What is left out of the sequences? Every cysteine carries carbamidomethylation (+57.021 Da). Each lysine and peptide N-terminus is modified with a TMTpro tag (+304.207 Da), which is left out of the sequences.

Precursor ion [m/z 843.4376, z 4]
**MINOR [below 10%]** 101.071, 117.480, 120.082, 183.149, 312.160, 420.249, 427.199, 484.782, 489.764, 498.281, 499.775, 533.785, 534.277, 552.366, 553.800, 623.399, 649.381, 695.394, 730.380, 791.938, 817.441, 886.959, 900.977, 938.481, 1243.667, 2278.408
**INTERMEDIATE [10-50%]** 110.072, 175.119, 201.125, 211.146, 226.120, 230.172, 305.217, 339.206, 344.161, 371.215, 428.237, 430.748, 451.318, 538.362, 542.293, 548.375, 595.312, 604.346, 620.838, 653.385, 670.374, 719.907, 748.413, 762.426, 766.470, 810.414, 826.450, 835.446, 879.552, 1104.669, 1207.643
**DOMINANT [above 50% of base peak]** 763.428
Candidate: DGRDHIIEVVGSSMPLIGDHQDEDK (0.99)
PTMs: only the fixed ones | Elemental formula: C131[13C]14H234N36[15N]4O49S | Explained intensity: 33% | Cleavages seen: 15 of 24 | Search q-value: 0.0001 | Source protein: Synapsin-1 (Syn1, O88935) | Taxon: Mus musculus
Identified fragments:
y1 +K	451.318
y3 +ED	695.394
y4 +D	810.414
y5 +Q	938.481
y20^2	1243.667
b1 +D	420.249
b6^2	499.775
b7^3 +I	371.215
b8^2 +E	620.838
b9^2 +V	670.374
b10^2 +V	719.907
b11^2 +G	748.413
b12^2 +S	791.938
b13^2 +S	835.446
b14^2 +M	900.977
b4-18	730.380
b13-18^2	826.450
Imm-Q	101.071
Imm-H	110.072
cleaved tag	305.217

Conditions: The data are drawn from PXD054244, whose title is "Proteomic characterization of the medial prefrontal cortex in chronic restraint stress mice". The sample was obtained from Mus musculus. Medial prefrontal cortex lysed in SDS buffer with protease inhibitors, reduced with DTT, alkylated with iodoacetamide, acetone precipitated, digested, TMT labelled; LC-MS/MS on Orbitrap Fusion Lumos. The sample: material: medial prefrontal cortex. The peptides come from proteins digested with trypsin. Mass spectrometer: Orbitrap Fusion Lumos.